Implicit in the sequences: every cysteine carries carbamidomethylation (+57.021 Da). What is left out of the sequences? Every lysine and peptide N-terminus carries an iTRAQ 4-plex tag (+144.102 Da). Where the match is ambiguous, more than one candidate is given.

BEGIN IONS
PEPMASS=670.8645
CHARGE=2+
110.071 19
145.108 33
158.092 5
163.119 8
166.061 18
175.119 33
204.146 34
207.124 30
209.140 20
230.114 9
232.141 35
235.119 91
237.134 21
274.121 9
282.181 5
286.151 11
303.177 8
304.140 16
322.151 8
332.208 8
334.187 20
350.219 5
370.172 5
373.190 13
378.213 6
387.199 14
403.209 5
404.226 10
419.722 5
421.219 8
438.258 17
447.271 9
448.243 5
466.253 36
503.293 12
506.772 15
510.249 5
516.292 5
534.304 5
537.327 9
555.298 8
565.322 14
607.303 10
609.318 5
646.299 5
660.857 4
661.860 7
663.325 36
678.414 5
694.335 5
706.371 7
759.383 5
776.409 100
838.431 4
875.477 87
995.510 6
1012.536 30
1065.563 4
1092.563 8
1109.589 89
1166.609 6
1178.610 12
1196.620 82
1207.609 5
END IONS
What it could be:
1. SPHVLCVTQR: near certain, 99%
Theoretical neutral mass: 1339.7152 Da; Error: -0.6 ppm; Taxon: Mus musculus; Observed mass: 1339.714 Da
Identified fragments:
ion	m/z
Imm-H	110.071
tag ion	145.108
y1-NH3	158.092
y1	175.119
a1	204.146
internal-PH-CO	207.124
internal-HV-CO	209.140
internal-TQ	230.114
b1	232.141
internal-PH	235.119
internal-HV	237.134
internal-LC	274.121
y2-NH3	286.151
y2	303.177
internal-PHV	334.187
internal-HVL	350.219
internal-VLC	373.190
y3-NH3	387.199
y3	404.226
b6^2	419.722
a3	438.258
internal-PHVL	447.271
b3-H2O	448.243
b3	466.253
y4	503.293
y8^2	506.772
internal-HVLC	510.249
a4	537.327
y9^2	555.298
b4	565.322
internal-PHVLC	607.303
y5-NH3	646.299
p-H2O^2	661.860
y5	663.325
internal-PHVLCV	706.371
y6-NH3	759.383
y6	776.409
b6	838.431
y7	875.477
y8-NH3	995.510
y8	1012.536
y9-NH3	1092.563
y9	1109.589
b9	1166.609

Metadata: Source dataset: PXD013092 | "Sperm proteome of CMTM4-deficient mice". The sample was taken from Mus musculus. Conditions of this sample: material: sperm; itraq mix: Cmtm4 knockout and wild type. The proteins were cleaved with trypsin. The measurements were made on Q Exactive.